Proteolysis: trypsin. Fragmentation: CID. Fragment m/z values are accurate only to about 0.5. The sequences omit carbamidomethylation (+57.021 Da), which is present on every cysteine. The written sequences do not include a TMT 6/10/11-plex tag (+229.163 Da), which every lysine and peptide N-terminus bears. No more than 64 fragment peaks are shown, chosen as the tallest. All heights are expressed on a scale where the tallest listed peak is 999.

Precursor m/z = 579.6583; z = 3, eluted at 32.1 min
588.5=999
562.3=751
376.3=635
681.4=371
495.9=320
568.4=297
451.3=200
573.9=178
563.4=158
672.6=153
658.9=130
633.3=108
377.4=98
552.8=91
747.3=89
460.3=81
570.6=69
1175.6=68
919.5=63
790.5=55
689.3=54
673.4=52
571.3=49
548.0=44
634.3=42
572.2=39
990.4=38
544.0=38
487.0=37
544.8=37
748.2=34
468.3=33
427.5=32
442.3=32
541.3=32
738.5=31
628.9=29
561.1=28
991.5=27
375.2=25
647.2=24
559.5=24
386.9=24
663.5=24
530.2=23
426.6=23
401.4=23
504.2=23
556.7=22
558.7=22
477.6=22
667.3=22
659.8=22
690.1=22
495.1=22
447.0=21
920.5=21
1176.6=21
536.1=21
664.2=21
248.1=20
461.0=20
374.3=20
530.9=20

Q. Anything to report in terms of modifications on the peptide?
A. No.

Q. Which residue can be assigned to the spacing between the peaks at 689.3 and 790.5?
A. Difference 101.2, in line with threonine (T) (residue mass 101.0).

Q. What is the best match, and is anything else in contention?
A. LTSGTTEANAWK
Probability: 0.99

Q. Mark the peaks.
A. 376.3 y1; 377.4 y1 isotope; 451.3 b7-H2O++; 460.3 b7++; 495.9 b8++; 552.8 b9++; 562.3 y2; 563.4 y2 isotope; 573.9 precursor-H2O+++; 588.5 b10++ or b4; 633.3 y3; 634.3 y3 isotope; 672.6 b11-H2O++; 681.4 b11++; 689.3 b5; 747.3 y4; 748.2 y4 isotope; 790.5 b6; 919.5 b7; 920.5 b7 isotope; 990.4 b8; 991.5 b8 isotope; 1175.6 b10; 1176.6 b10 isotope

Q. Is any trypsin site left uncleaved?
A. No, none.

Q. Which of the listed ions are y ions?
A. y1, y2, y3 and y4.

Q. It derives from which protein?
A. Streptavidin (P22629, Streptomyces avidinii), residues 134 to 145.